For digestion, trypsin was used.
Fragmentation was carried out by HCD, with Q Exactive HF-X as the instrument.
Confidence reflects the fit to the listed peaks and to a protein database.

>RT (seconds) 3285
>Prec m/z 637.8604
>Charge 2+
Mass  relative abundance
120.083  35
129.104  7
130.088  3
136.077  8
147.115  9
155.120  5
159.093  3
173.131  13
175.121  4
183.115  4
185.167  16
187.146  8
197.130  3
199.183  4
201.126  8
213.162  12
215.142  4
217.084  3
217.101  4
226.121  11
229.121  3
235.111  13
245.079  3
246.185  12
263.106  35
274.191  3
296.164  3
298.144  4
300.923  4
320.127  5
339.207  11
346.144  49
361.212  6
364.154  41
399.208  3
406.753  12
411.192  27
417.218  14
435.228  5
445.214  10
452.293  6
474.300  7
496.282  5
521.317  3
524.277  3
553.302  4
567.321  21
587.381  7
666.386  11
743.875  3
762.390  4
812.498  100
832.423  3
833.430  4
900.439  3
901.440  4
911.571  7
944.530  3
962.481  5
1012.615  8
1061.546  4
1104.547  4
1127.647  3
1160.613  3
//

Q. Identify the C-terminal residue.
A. Lysine, K.

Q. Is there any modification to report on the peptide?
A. No, nothing to report.

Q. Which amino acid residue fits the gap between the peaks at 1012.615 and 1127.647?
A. Here the gap is 115.032, a match for aspartate (D) with its residue mass of 115.027.

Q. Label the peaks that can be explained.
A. F immonium at 120.083, y1-H2O at 129.104, y1-NH3 at 130.088, y1 at 147.115, internal-TV-CO at 173.131, internal-TV-H2O at 183.115, internal-VP at 197.130, internal-TV at 201.126, internal-DT at 217.084, internal-PQ at 226.121, internal-LD at 229.121, a2 at 235.111, y2 at 246.185, b2 at 263.106, internal-PQI at 339.207, b3-H2O at 346.144, y3 at 361.212, b3 at 364.154, y7 2+ at 406.753, b4-H2O at 445.214, internal-PQIL at 452.293, y4 at 474.300, internal-PQILD at 567.321, y5 at 587.381, internal-PQILDV at 666.386, y7 at 812.498, y8 at 911.571, y9 at 1012.615, y10 at 1127.647

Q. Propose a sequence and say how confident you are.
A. FDTVPQILDVK, 0.99

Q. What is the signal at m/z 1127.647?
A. The peak at m/z 1127.647 is y10: the last 10 residues (DTVPQILDVK), charge 1+.